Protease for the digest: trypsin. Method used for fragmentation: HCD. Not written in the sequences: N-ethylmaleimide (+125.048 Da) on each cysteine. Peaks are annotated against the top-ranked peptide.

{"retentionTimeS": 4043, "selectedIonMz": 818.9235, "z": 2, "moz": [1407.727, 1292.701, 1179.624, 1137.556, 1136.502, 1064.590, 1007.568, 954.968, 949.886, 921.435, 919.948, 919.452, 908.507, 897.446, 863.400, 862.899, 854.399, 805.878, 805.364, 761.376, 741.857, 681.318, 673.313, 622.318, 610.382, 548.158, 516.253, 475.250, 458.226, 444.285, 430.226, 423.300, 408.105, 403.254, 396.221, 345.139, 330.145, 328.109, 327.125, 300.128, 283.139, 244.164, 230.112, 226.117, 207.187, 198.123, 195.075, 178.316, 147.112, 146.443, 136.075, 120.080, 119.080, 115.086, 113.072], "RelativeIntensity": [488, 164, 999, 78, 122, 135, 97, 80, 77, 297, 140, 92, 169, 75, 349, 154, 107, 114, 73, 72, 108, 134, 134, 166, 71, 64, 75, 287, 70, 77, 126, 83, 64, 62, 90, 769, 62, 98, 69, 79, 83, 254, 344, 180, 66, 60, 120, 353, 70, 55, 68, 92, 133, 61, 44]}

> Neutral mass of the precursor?
In daltons, 1635.832, from (m/z − 1.00728) × 2.

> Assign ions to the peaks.
imm. Y	136.08
y1	147.11
b2	230.11
y2	244.16
b3-H2O	327.13
b3-NH3	328.11
b3	345.14
a4	430.23
y4	444.29
b4	458.23
y8	908.51
y9	1007.57
y10	1064.59
y11	1179.62
y12	1292.70
y13	1407.73

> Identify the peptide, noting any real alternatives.
TQDIN[+0.9840]GVSTYISLPK (99%)

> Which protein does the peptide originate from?
Dienelactone hydrolase family protein (Rt10032_c14g5248, A0A511KLI9, Rhodotorula toruloides), residues 21 to 35; number of other genes with the same peptide: 2.